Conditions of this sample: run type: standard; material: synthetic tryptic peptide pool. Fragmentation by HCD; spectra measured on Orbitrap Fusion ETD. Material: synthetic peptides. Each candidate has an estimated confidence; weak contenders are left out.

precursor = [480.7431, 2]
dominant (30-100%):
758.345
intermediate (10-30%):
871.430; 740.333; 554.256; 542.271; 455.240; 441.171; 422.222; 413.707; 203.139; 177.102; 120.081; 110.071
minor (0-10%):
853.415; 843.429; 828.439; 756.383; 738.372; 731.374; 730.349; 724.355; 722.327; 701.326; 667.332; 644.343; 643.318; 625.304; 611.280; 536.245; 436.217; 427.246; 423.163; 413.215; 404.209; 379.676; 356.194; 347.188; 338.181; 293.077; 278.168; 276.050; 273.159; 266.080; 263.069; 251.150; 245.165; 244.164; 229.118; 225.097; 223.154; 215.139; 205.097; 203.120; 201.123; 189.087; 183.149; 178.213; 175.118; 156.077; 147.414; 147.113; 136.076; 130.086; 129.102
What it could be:
#1 GFIHSTDLA	99%
PTMs: none
Formula: C43H65N11O14
Error: +0.4 ppm
Bonds covered: 6 of 8
Observed mass: 959.472 Da
Residues whose order the peaks leave open: G1-F2, I3-H4
Peak annotations: 203.139 = y2, 756.383 = y7, 205.097 = b2, 455.240 = b4, 542.271 = b5, 643.318 = b6, 758.345 = b7, 379.676 = b7 2+, 871.430 = b8, 436.217 = b8 2+, 738.372 = y7-H2O, 625.304 = b6-H2O, 740.333 = b7-H2O, 853.415 = b8-H2O, 177.102 = a2, 427.246 = a4, 730.349 = a7, 843.429 = a8, 189.087 = ST internal, 201.123 = DL-CO internal, 223.154 = IH-CO internal, 225.097 = HS internal, 229.118 = DL internal, 251.150 = IH internal, 338.181 = IHS internal, 441.171 = HSTD internal, 110.071 = immonium H, 120.081 = immonium F